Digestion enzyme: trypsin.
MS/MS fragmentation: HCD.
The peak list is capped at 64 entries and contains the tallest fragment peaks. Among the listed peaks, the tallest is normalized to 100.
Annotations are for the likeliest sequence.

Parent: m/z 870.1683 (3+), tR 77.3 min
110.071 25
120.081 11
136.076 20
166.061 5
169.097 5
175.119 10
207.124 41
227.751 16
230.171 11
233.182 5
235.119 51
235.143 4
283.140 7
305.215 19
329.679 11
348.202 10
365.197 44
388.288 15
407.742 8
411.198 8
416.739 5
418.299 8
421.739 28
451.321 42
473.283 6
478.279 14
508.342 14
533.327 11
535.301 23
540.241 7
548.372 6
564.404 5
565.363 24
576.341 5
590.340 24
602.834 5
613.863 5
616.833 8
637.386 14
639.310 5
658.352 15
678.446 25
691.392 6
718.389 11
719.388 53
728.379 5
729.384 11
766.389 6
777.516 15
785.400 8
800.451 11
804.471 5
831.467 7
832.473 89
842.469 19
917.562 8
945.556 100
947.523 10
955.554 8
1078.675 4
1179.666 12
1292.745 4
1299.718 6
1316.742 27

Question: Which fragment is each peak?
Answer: {"y1": 451.321, "y2": 565.363, "y3": 678.446, "y4": 777.516, "y9": 1316.742, "b1": 418.299, "b2": 533.327, "b3": 590.340, "b4": 719.388, "b5": 832.473, "b6": 945.556, "b8": 1179.666, "b9": 1292.745, "y9-NH3": 1299.718, "a4": 691.392, "a6": 917.562, "PA internal": 169.097, "PH-CO internal": 207.124, "PH internal": 235.119, "PAN internal": 283.140, "IPH internal": 348.202, "PANQ internal": 411.198, "PANQE internal": 540.241, "PANQEV internal": 639.310, "H immonium": 110.071, "intact tag": 305.215}

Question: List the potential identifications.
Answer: [+304.2071]-LDGEIIPHIPANQEVLNK[+304.2071], probability 99%

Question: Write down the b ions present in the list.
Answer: b1, b2, b3, b4, b5, b6, b8 and b9.

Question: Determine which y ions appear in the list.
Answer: y1, y2, y3, y4 and y9.